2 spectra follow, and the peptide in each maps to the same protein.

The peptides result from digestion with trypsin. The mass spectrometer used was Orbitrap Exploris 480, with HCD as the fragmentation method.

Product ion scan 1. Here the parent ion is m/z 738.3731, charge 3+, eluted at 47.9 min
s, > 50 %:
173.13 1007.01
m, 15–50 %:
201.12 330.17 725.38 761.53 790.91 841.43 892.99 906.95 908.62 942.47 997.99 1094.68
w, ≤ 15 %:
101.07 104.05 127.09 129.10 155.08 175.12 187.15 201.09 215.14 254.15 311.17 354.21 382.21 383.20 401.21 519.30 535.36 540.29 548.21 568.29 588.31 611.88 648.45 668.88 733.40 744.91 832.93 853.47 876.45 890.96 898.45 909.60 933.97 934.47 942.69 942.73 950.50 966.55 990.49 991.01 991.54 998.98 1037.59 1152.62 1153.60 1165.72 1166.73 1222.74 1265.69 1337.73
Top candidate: TVEAMTDEALDALKHGEVQR
ID confidence: 99%
Interpreted peaks:
* 101.07 = immonium Q
* 104.05 = immonium M
* 173.13 = a2
* 175.12 = y1
* 201.09 = internal-EA
* 201.12 = b2
* 330.17 = b3
* 401.21 = b4
* 519.30 = y9^2+
* 588.31 = y5
* 668.88 = y12^2+
* 725.38 = y6
* 733.40 = y13^2+
* 790.91 = y14^2+
* 832.93 = y15-17^2+
* 841.43 = y15^2+
* 853.47 = y7
* 898.45 = y16-17^2+
* 906.95 = y16^2+
* 933.97 = y17-17^2+
* 934.47 = y17-17^2+ iso1
* 942.47 = y17^2+
* 966.55 = y8
* 997.99 = y18-18^2+
* 1007.01 = y18^2+
* 1037.59 = y9
* 1152.62 = y10
* 1265.69 = y11

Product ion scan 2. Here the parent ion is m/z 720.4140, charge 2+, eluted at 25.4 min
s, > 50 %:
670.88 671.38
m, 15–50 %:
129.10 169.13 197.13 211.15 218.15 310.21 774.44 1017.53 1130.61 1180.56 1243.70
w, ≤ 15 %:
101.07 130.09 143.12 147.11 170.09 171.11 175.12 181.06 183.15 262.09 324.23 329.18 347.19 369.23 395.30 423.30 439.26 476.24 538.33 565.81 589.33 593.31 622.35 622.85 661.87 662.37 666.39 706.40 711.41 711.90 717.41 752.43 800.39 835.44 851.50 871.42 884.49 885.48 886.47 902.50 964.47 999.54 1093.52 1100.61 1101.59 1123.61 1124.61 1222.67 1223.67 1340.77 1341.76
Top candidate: VPLIDQGKIEEAK
ID confidence: 99%
Interpreted peaks:
* 101.07 = immonium Q
* 129.10 = y1-18
* 130.09 = y1-17
* 147.11 = y1
* 169.13 = a2
* 183.15 = internal-PL-28
* 197.13 = b2
* 211.15 = internal-PL
* 218.15 = y2
* 310.21 = b3
* 324.23 = internal-PLI
* 329.18 = y3-18
* 347.19 = y3
* 395.30 = a4
* 423.30 = b4
* 439.26 = internal-PLID
* 476.24 = y4
* 538.33 = b5
* 565.81 = y10^2+
* 589.33 = y5
* 622.35 = y11^2+
* 622.85 = y11^2+ iso1
* 661.87 = y12-18^2+
* 662.37 = y12-17^2+
* 666.39 = b6
* 670.88 = y12^2+
* 671.38 = y12^2+ iso1
* 711.41 = prec-18^2+
* 711.90 = prec-17^2+
* 717.41 = y6
* 774.44 = y7
* 851.50 = b8
* 884.49 = y8-18
* 885.48 = y8-17
* 902.50 = y8
* 1017.53 = y9
* 1130.61 = y10
* 1222.67 = b11
* 1223.67 = b11 iso1
* 1243.70 = y11

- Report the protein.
  YfdX protein (C3Y92_06060, A0A4P6HNT1, Solidesulfovibrio carbinolicus).

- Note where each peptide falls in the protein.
  TVEAMTDEALDALKHGEVQR (124-143), VPLIDQGKIEEAK (175-187).

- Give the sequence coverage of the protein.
  They cover 11% of the protein, 33 of its 295 residues.